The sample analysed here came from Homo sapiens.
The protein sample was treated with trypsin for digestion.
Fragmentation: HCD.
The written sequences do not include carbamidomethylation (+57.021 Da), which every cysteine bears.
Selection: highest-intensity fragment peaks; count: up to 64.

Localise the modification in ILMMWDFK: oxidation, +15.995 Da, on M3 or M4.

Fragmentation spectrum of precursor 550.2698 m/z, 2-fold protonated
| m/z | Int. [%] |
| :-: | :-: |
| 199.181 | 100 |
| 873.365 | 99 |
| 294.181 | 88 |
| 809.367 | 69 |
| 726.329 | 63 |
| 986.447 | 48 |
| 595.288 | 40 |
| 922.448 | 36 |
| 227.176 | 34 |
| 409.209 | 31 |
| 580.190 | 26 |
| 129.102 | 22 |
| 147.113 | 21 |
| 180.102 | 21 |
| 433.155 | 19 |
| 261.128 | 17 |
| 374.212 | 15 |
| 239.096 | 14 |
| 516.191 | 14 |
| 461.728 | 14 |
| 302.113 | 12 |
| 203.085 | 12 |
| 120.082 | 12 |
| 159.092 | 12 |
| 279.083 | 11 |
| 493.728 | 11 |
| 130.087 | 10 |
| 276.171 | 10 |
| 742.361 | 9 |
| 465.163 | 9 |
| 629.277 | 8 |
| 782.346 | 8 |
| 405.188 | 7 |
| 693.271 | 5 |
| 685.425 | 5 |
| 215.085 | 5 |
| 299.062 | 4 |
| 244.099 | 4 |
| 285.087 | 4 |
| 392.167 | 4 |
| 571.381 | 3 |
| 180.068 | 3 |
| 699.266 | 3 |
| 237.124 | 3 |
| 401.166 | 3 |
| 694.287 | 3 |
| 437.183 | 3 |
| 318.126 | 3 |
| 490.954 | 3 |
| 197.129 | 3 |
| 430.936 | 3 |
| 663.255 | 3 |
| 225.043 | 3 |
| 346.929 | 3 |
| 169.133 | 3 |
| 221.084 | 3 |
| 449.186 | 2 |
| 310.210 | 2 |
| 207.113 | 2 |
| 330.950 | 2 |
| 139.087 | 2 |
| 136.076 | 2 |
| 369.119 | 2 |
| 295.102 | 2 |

The modification is assigned to M3: ILM(ox)MWDFK. M3 fits b3 at 374.212 and y5 at 726.329; the alternative, M4, fails to.

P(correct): 0.99
Assigned peaks: 120.08 -> F immonium; 129.10 -> y1-H2O; 130.09 -> y1-NH3; 147.11 -> y1; 159.09 -> W immonium; 199.18 -> a2; 227.18 -> b2; 261.13 -> LM(ox) internal; 276.17 -> y2-H2O; 279.08 -> M(ox)M internal; 294.18 -> y2; 302.11 -> WD internal; 318.13 -> MW internal; 374.21 -> b3; 392.17 -> LM(ox)M internal; 405.19 -> y6-CH4SO^2; 409.21 -> y3; 433.16 -> MWD internal; 437.18 -> y6^2; 449.19 -> WDF internal; 461.73 -> y7-CH4SO^2; 465.16 -> M(ox)MW internal; 493.73 -> y7^2; 580.19 -> M(ox)MWD internal; 595.29 -> y4; 726.33 -> y5; 742.36 -> b6-CH4SO; 809.37 -> y6-CH4SO; 873.37 -> y6; 922.45 -> y7-CH4SO; 986.45 -> y7